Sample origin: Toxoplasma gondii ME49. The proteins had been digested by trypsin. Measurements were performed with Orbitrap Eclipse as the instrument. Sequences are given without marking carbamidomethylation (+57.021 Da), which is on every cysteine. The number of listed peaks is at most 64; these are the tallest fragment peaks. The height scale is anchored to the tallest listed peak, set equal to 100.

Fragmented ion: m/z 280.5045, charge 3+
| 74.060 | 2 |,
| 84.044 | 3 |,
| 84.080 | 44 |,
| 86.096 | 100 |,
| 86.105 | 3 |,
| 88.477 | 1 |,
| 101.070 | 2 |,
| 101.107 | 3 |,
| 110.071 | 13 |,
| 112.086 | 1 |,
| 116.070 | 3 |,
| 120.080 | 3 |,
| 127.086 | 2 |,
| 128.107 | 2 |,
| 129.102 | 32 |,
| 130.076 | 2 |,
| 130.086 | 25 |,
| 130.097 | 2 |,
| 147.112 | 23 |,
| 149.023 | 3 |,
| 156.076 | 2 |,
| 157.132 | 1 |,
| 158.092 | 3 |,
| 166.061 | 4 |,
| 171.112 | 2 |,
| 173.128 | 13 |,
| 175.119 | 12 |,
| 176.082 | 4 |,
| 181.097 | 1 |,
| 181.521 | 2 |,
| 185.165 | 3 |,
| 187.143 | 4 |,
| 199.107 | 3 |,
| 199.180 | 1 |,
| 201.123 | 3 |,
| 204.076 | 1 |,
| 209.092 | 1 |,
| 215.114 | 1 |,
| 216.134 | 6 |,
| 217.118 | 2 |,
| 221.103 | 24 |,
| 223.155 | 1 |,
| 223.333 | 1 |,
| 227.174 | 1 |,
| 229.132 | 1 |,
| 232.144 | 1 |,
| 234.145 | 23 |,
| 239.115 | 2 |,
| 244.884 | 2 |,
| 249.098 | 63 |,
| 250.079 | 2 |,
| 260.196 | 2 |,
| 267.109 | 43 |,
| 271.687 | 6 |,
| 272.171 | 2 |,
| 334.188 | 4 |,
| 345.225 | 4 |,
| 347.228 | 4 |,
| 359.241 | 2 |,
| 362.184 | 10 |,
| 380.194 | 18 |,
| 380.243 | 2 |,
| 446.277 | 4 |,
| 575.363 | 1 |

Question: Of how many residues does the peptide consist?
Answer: 7 residues long.

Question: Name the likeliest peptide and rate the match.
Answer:
  EHILLSK	almost certain, 98%

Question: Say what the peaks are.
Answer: 147.112 -> y1, 74.060 -> y1++, 234.145 -> y2, 347.228 -> y3, 267.109 -> b2, 380.194 -> b3, 129.102 -> y1-H2O, 130.086 -> y1-NH3, 216.134 -> y2-H2O, 217.118 -> y2-NH3, 249.098 -> b2-H2O, 362.184 -> b3-H2O, 239.115 -> a2, 173.128 -> int LS-CO, 199.180 -> int IL-CO, 201.123 -> int LS, 227.174 -> int IL, 84.044 -> immonium E-H2O, 84.080 -> immonium K-NH3, 86.096 -> immonium L/I, 101.107 -> immonium K, 110.071 -> immonium H